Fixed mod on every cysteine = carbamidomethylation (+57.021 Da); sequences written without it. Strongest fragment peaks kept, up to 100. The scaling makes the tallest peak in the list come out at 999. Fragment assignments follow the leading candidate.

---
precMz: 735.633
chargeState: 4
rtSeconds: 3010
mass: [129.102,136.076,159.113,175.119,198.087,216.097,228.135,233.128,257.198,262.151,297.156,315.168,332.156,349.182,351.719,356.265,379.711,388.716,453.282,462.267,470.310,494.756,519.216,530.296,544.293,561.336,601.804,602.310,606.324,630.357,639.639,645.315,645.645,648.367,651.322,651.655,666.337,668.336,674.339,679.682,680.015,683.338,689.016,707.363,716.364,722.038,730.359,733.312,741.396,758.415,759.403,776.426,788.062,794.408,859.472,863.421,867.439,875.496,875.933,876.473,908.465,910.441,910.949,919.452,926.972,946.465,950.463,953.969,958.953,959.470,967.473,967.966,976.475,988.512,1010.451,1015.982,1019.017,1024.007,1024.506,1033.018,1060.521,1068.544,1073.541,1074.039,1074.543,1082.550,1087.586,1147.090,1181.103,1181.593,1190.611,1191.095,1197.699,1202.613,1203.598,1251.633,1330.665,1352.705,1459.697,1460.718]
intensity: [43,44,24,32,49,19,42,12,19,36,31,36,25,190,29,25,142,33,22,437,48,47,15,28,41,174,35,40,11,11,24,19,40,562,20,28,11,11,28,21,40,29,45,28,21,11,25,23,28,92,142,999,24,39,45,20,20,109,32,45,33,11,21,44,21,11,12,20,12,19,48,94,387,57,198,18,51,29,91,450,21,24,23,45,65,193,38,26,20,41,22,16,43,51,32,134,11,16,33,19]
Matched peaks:
175.119 → y1
262.151 → y2
349.182 → y3
462.267 → y4
561.336 → y5
648.367 → y6
776.426 → y7
388.716 → y7^2
875.496 → y8
1352.705 → y12
926.972 → y16^2
257.198 → b2
129.102 → b2^2
356.265 → b3
470.310 → b4
859.472 → b7
988.512 → b8
494.756 → b8^2
1087.586 → b9
544.293 → b9^2
1202.613 → b10
601.804 → b10^2
1330.665 → b11
1459.697 → b12
730.359 → b12^2
794.408 → b13^2
875.933 → b14^2
919.452 → b15^2
976.475 → b16^2
651.322 → b16^3
1033.018 → b17^2
689.016 → b17^3
1082.550 → b18^2
722.038 → b18^3
332.156 → y3-17
630.357 → y6-18
758.415 → y7-18
759.403 → y7-17
379.711 → y7-18^2
453.282 → b4-17
910.441 → b15-18^2
910.949 → b15-17^2
967.473 → b16-18^2
967.966 → b16-17^2
1024.007 → b17-18^2
1024.506 → b17-17^2
1073.541 → b18-18^2
1074.039 → b18-17^2
1181.103 → b20-18^2
1181.593 → b20-17^2
198.087 → internal QS-18
216.097 → internal QS
228.135 → internal NL
297.156 → internal SNL-18
315.168 → internal SNL
136.076 → imm Y
602.310 → b10^2 M+1
651.655 → b16^3 M+1
1074.543 → b18-17^2 M+1
Candidates, best first:
- KKVNPYEEVDQEKYSNLVQSVLSSR | 99%
Calculated monoisotopic mass: 2938.5036 Da
Cleavages seen: 21 of 24
Protein match: Mitochondrial genome maintenance exonuclease 1 (MGME1, Q9BQP7)
Protein's organism: Homo sapiens

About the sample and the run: Derived from Homo sapiens. Protein cleavage by trypsin. Peptide fragmentation: HCD.